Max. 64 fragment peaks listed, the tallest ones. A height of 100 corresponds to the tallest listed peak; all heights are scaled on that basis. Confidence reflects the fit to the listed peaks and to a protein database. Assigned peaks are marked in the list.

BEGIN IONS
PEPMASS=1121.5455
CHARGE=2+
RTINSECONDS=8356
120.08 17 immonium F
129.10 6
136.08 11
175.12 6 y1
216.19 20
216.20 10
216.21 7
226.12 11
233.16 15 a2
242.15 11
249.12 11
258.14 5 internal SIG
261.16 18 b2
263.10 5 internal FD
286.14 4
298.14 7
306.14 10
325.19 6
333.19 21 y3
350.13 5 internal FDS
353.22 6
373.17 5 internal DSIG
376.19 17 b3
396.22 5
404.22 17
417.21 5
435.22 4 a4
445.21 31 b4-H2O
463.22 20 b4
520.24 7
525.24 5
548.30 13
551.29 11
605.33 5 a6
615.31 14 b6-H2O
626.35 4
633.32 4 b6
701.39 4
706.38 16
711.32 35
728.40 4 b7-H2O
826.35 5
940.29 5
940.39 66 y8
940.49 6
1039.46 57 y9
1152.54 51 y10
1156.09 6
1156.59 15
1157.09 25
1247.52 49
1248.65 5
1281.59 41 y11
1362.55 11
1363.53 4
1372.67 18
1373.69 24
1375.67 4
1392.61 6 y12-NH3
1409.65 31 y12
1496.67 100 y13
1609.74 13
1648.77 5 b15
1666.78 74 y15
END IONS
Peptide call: LFDSIGLSQEIVQDCFNGTR, high, 99%
PTMs: none | Molecular formula: C97H152N26O33S | Precursor error: +1.3 ppm | Precursor neutral mass: 2241.076 Da | Residues whose order the peaks leave open: L1-F2, Q13-C15, F16-N17, G18-T19

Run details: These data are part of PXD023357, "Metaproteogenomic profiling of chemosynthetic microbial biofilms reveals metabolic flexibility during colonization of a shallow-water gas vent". Sample conditions: organism: microbial mat metagenome (Epsilon- and Gammaproteobacteria); material: filamentous microbial biofilm; setting: shallow-water marine gas vent, about 3 m depth; extract: total protein, Laemmli buffer and urea, in-gel trypsin digest; method: label-free nanoLC-MS/MS, C18, Q Exactive HF, data-dependent acquisition. The digesting enzyme was trypsin.